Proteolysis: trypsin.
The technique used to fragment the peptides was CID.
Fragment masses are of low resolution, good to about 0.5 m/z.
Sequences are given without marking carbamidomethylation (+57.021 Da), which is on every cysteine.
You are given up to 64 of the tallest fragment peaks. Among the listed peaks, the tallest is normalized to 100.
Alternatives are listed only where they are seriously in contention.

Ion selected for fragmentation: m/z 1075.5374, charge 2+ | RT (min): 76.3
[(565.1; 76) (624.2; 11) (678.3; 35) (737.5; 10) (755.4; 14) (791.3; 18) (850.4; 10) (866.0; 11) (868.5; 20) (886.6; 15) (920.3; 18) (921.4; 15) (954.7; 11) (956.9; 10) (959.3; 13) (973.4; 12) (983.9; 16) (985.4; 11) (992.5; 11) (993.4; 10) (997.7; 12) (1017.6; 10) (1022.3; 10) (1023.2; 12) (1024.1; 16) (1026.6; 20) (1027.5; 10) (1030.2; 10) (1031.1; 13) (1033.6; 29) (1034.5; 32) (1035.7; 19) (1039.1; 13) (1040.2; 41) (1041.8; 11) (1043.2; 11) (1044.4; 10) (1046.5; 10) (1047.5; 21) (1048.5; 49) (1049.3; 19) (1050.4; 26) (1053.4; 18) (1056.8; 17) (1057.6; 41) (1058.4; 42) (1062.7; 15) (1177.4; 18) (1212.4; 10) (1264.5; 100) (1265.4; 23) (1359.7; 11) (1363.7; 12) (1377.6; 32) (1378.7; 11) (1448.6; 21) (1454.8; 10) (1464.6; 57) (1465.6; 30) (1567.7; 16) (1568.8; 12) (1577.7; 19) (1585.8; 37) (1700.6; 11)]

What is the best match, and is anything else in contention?
1. ITTGSLLSLSEQELIDCDR [99%]

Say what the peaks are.
y4 565.1
y5 678.3
b8-H2O 755.4
y6 791.3
b9-H2O 868.5
b9 886.6
y7 920.3
b10 973.4
y8 1048.5
y9 1177.4
y10 1264.5
y10 M+1 1265.4
b13 1359.7
y11 1377.6
y11 M+1 1378.7
b14-H2O 1454.8
y12 1464.6
y12 M+1 1465.6
b15-H2O 1567.7
y13 1577.7
b15 1585.8

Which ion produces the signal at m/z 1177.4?
Ion y9 is the peak at m/z 1177.4: the last 9 residues (EQELIDCDR), charge 1+.

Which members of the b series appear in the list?
b9, b10, b13 and b15.

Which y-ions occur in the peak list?
y4, y5, y6, y7, y8, y9, y10, y11, y12 and y13.